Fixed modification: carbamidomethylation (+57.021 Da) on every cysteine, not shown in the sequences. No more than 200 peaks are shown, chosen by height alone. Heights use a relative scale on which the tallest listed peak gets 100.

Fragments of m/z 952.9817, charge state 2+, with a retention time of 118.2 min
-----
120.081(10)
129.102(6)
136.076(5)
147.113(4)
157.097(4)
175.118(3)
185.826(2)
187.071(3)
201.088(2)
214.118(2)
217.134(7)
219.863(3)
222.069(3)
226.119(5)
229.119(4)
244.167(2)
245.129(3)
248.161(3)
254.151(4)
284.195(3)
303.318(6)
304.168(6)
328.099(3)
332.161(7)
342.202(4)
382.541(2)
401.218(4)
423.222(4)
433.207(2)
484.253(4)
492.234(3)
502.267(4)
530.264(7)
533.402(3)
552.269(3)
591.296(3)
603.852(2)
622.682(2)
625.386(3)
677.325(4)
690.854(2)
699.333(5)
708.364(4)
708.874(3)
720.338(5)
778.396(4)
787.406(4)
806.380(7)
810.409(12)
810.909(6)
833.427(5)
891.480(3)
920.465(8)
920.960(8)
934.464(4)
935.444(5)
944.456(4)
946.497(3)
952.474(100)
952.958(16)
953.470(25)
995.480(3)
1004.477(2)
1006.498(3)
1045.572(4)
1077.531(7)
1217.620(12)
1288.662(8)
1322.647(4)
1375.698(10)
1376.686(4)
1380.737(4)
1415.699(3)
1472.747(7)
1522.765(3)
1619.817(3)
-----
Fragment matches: {"147.113": "y(1) +K", "492.234": "y(4) +ETD", "591.296": "y(5) +V", "720.338": "y(6) +E", "833.427": "y(7) +L", "946.497": "y(8) +I", "1045.572": "y(9) +V", "1217.620": "y(11) +GD", "1288.662": "y(12) +A", "1375.698": "y(13) +S", "1522.765": "y(14) +F", "1619.817": "y(15) +P", "810.409": "y(15)++", "157.097": "b(2) +VG", "530.264": "b(5) +EPF", "129.102": "a(2)", "502.267": "a(5)", "944.456": "precursor-NH3++", "332.161": "int PFS", "342.202": "int LEV", "120.081": "imm(F)", "810.909": "y(15)++ isotope"}
Likeliest peptide: VGEPFSAGDVILEVETDK, probability 99%
PTMs: none
Molecular formula: C84H133N19O31
Intensity explained: 27%
Backbone bonds with an ion: 13 of 17
Residues whose order the peaks leave open: V1-G2, G8-D9, E15-D17

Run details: The protease used was trypsin. The peptide ions were fragmented by HCD.